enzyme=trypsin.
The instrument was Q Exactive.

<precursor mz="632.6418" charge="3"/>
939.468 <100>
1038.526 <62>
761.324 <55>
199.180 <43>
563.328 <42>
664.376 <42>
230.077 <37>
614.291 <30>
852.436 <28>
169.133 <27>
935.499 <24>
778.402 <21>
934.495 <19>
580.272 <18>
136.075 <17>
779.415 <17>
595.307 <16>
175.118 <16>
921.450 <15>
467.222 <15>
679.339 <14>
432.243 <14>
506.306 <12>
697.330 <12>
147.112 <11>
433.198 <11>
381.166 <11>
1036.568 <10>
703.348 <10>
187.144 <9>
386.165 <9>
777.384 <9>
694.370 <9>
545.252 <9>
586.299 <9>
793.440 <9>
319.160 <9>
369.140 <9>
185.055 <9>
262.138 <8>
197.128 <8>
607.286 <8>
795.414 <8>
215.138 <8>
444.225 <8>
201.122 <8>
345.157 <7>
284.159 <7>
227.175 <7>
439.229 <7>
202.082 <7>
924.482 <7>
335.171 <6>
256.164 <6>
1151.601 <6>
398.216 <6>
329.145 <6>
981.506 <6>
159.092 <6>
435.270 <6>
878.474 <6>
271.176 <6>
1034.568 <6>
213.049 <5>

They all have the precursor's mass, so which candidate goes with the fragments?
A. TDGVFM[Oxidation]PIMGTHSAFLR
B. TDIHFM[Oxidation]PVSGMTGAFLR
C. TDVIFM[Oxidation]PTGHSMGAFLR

The answer is B. Matching b and y ions: 3 for A, 14 for B and 6 for C.

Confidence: confident, 99%
Peak labels:
mz,ion
939.468,y9
1038.526,y10
761.324,b6
563.328,y5
664.376,y6
614.291,b5
852.436,y8
169.133,PV-CO internal
175.118,y1
921.450,y9-H2O
467.222,b4
506.306,y4
697.330,b6-CH4SO
381.166,b6(2+)
545.252,IHFM[Oxidation] internal
586.299,a5
197.128,PV internal
795.414,y7
284.159,PVS internal
439.229,a4
398.216,y7(2+)
435.270,y3
271.176,y2-NH3
Apparently also in the isolation window: DNVGVVVFGNDK (2+), giving y1 147.112, b2 230.077, y2 262.138, b3 329.145, b4 386.165, y5 580.272, y6 679.339, y7 778.402, y9 934.495